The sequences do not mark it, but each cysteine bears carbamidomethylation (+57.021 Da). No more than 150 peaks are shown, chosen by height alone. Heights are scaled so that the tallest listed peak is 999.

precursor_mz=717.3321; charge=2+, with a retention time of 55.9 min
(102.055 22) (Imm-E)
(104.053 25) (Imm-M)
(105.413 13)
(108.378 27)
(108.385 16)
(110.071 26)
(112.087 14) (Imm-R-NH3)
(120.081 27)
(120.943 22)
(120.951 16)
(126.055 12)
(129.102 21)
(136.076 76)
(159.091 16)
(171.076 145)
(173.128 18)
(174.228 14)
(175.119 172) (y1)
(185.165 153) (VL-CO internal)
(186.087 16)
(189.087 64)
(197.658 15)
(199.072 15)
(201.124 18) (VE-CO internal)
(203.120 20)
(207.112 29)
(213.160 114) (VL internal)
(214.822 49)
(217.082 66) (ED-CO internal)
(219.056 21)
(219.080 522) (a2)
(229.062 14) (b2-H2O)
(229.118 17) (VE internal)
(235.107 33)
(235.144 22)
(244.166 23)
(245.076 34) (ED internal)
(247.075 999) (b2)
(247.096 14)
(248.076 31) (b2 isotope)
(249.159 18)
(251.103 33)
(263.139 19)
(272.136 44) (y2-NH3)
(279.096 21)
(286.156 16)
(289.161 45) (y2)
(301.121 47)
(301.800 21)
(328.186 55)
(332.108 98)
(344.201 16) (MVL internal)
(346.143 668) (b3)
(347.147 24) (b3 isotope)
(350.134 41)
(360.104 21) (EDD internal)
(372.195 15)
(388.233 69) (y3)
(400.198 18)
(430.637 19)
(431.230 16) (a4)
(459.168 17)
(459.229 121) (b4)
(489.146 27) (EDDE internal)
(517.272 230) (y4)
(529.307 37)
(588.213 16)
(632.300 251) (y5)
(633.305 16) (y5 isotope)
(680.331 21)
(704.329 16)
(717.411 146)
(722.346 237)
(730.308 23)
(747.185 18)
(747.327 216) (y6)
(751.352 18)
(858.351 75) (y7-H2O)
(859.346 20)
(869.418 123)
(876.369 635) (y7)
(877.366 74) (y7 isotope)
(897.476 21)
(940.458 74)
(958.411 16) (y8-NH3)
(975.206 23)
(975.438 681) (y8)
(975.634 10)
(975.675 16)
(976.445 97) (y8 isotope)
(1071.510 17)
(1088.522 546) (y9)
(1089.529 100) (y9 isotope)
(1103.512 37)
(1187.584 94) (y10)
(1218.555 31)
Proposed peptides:
- DMVLVEDDEVNR 99%
Formula: C58H96N16O24S; Monoisotopic mass: 1432.6504 Da; Intensity explained: 75%; Observed mass: 1432.650 Da; Cleavage: one end was not made by the enzyme; Order taken from the database: D1-M2

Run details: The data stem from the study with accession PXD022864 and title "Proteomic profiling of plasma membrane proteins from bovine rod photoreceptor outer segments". The study covers Bos taurus and Mus musculus. The sample: material: retina serial section; section number: 2. Digestion: trypsin. The instrument in this experiment was Q Exactive HF; ions were fragmented by HCD.